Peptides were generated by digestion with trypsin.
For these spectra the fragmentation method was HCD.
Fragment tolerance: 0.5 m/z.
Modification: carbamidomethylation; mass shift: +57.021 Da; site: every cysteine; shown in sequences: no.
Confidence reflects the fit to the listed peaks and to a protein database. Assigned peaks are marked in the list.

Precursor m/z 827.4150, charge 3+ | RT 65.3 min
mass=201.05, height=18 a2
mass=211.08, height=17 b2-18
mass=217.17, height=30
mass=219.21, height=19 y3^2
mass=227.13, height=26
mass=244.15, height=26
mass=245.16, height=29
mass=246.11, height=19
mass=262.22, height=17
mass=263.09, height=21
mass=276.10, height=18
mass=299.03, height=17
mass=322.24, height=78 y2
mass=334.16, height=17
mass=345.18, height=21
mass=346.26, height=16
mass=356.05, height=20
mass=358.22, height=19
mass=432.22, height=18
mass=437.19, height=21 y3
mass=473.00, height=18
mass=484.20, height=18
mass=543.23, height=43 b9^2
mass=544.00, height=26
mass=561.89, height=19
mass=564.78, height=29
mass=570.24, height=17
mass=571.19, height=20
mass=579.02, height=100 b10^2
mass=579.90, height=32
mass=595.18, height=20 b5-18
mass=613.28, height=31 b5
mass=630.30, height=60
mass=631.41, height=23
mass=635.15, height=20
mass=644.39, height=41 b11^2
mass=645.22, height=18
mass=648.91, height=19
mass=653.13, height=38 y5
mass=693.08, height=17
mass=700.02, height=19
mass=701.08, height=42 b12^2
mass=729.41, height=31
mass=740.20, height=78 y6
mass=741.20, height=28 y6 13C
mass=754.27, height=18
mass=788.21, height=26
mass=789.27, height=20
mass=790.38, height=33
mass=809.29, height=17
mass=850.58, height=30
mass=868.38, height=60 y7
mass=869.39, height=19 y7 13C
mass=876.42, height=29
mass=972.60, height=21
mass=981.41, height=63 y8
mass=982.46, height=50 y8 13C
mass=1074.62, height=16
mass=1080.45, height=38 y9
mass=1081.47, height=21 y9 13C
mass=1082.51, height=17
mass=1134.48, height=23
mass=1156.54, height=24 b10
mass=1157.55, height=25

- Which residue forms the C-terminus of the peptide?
  R = arginine.

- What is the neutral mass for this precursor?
  Result 2479.223 Da; calc: (m/z − 1.00728) × 3.

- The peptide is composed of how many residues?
  The peptide has 21 residues.

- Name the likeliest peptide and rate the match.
  EVNRNPLFDAMLVLQSSEDFR
ID confidence: 99%

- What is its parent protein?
  Plipastatin synthase subunit B (ppsB, P39846), residues 1381 to 1401.

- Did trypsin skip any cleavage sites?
  1, on the C-terminal side of R4.

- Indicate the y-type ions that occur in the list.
  y2, y3, y5, y6, y7, y8 and y9.

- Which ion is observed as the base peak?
  m/z 579.02 is b10^2: the first 10 residues (EVNRNPLFDA), charge 2+.